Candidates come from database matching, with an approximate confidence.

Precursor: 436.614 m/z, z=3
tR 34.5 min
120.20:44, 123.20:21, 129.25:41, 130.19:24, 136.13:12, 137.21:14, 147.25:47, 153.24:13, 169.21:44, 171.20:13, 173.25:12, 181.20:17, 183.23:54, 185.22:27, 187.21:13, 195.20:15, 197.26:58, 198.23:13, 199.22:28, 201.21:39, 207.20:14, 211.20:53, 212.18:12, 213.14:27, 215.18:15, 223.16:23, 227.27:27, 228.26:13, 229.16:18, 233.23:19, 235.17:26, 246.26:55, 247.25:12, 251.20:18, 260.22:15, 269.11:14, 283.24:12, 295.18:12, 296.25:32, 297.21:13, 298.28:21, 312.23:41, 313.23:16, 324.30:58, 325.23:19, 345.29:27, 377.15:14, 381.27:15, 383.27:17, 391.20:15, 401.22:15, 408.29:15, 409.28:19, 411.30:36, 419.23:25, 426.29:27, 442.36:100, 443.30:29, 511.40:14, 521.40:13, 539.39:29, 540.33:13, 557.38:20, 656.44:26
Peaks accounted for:
147.25 → y1 +K
246.26 → y2 +V
345.29 → y3 +V
442.36 → y4 +P
557.38 → y5 +D
656.44 → y6 +V
426.29 → b4
539.39 → b5 +L
229.16 → y2-NH3
295.18 → b3-H2O
408.29 → b4-H2O
409.28 → b4-NH3
521.40 → b5-H2O
443.30 → y4 isotope
Top candidate: KSPILLVDPVVK
ID confidence: 99%
Modified residues: none
Monoisotopic mass: 1306.8224 Da
Intensity explained: 27%
From protein: NADH-cytochrome b5 reductase (413189, A0A7M7R6H5)
Taxon: Apis mellifera
Residues whose order the peaks leave open: K1-I4

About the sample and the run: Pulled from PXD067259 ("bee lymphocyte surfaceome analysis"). Species sampled: Apis mellifera. The protease here was trypsin. The fragmentation method was HCD, and the measurements were made on Orbitrap Exploris 240. Fragment masses are of low resolution, good to about 0.5 m/z.